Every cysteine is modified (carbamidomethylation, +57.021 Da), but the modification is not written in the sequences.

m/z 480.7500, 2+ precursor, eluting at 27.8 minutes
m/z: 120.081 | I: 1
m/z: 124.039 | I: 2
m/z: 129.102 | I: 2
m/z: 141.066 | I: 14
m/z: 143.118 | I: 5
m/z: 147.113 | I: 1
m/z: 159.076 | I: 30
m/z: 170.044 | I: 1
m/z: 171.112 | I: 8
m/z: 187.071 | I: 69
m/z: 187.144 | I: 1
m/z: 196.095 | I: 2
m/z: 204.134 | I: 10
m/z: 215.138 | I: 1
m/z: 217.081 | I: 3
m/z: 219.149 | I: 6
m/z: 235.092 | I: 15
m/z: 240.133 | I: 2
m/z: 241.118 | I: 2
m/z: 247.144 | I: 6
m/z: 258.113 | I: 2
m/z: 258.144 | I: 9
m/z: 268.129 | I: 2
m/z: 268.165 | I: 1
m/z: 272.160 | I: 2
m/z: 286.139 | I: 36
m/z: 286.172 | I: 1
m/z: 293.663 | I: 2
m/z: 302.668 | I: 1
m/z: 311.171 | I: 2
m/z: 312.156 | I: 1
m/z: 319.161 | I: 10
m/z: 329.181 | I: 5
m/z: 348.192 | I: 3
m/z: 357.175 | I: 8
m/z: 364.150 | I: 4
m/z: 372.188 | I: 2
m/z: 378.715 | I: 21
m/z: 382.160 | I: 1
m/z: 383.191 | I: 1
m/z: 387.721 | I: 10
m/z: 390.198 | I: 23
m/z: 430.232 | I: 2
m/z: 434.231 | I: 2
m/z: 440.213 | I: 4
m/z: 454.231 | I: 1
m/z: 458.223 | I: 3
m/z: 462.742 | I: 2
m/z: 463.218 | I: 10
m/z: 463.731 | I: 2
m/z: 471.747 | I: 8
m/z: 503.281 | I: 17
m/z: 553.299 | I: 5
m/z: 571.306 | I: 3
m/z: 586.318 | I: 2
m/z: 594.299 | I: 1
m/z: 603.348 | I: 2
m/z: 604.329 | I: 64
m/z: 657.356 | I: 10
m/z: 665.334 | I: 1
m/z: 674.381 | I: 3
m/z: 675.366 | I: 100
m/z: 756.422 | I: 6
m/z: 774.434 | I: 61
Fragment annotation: y1 at 147.113, y2 at 204.134, y3 at 319.161, y4 at 390.198, y5 at 503.281, y6 at 604.329, y6^2 at 302.668, y7 at 675.366, y8 at 774.434, y8^2 at 387.721, b2 at 187.071, b3 at 286.139, b4 at 357.175, b5 at 458.223, b6 at 571.306, y1-H2O at 129.102, y4-H2O at 372.188, y6-H2O at 586.318, y6-H2O^2 at 293.663, y7-H2O at 657.356, y7-H2O^2 at 329.181, y8-H2O at 756.422, y8-H2O^2 at 378.715, b3-H2O at 268.129, b5-H2O at 440.213, b6-H2O at 553.299, a2 at 159.076, a3 at 258.144, a5 at 430.232, parent-H2O^2 at 471.747, int VA-CO at 143.118, int VA at 171.112, int TI-CO at 187.144, int TI at 215.138, int VAT at 272.160
Peptide: GEVATIAN[+0.9840]GK
Assignment confidence: 0.99
Could also be: none found
Mods: deamidation on N8 | Calculated mass: 959.4924 Da | Precursor mass error: -7.2 ppm | Intensity explained: 85% | Source protein: C-Jun-amino-terminal kinase-interacting protein 3 (MAPK8IP3, Q9UPT6) | Taxon: Homo sapiens | Order not fixed by the main ion series: G1-E2

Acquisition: The sample was taken from Homo sapiens. MS2 fragmentation method: HCD.